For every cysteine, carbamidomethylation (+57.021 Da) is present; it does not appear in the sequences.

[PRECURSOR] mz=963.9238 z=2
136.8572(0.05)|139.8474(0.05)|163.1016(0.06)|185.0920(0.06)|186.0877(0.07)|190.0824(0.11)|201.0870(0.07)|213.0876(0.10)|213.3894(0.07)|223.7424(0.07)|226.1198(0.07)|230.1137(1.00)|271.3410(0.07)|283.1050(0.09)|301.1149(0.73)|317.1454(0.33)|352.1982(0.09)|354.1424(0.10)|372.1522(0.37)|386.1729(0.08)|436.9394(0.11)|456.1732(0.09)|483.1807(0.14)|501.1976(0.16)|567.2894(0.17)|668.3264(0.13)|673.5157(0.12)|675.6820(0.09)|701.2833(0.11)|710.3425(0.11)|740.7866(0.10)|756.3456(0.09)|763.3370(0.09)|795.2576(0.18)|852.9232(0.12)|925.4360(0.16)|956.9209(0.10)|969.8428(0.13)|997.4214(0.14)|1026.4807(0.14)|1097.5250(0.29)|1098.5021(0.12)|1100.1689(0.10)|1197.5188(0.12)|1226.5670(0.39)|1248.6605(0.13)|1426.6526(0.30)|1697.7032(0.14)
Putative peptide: N[Deamidated]GQAEAEEATEQTHISPN, probability 95%
Mods: deamidation on N1; Formula: C77H119N23O35; Precursor mass error: +4.7 ppm; Share of listed intensity explained: 68%; Protein: Transcription factor SOX-9 (SOX9, P48436); Measured neutral mass: 1925.833 Da; Stretches of unproven order: N1-Q3, A6-E7, E11-Q12, H14-I15, P17-N18
Interpreted peaks: 230.11 is y2, 317.15 is y3, 567.29 is y5, 668.33 is y6, 925.44 is y8, 1026.48 is y9, 1097.53 is y10, 1226.57 is y11, 1426.65 is y13, 301.11 is b3, 372.15 is b4, 501.20 is b5, 701.28 is b7, 1697.70 is b16, 213.09 is y2-NH3, 283.11 is b3-H2O, 354.14 is b4-H2O, 483.18 is b5-H2O, 740.79 is b14-NH3 2+, 185.09 is internal-SP, 186.09 is internal-GQ, 201.09 is internal-AE, 352.20 is internal-THI

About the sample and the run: Sampled organism(s): Homo sapiens. The technique used to fragment the peptides was HCD.